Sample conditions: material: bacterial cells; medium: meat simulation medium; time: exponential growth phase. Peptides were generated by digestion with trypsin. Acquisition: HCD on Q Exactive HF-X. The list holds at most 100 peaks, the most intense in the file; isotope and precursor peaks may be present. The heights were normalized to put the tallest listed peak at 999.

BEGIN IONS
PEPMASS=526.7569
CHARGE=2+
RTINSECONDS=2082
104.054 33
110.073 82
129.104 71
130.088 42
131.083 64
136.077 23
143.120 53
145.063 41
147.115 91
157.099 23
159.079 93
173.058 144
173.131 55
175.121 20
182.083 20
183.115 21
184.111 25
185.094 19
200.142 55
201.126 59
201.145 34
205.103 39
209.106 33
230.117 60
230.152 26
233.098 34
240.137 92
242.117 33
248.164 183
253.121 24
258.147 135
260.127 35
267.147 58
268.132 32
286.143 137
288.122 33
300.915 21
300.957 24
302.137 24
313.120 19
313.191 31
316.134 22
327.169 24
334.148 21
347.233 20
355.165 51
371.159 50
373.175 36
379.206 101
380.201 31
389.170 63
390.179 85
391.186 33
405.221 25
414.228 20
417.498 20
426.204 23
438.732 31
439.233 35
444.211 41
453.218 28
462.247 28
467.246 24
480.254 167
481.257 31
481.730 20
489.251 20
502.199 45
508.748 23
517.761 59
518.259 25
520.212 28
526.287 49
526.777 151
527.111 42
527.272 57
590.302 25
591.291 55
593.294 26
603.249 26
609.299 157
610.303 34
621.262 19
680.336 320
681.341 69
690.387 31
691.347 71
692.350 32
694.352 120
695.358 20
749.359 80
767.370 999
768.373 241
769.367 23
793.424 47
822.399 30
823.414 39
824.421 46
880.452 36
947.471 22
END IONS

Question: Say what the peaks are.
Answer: 104.054: immonium M | 129.104: y1-H2O | 130.088: y1-NH3 | 145.063: a2 | 147.115: y1 | 173.058: b2 | 173.131: internal LS-CO | 183.115: internal LS-H2O | 201.126: internal LS | 205.103: internal TM-CO | 230.152: y2-H2O | 233.098: internal TM | 248.164: y2 | 258.147: a3 | 268.132: b3-H2O | 286.143: b3 | 288.122: internal SAE | 302.137: internal AET | 316.134: internal TMT-H2O | 334.148: internal TMT | 355.165: b4-H2O | 373.175: b4 | 379.206: y3 | 389.170: internal SAET | 426.204: b5-H2O | 444.211: b5 | 462.247: y4-H2O | 480.254: y4 | 481.257: y4 M+1 | 591.291: y5-H2O | 609.299: y5 | 610.303: y5 M+1 | 680.336: y6 | 681.341: y6 M+1 | 749.359: y7-H2O | 767.370: y7 | 768.373: y7 M+1 | 880.452: y8

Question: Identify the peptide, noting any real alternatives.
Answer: DGLSAETMTK
Match confidence: very high
Another precursor seems to contribute: TGTVTMDVTK [z=2] - 159.079: b2 | 260.127: b3 | 347.233: y3 | 694.352: y6 | 793.424: y7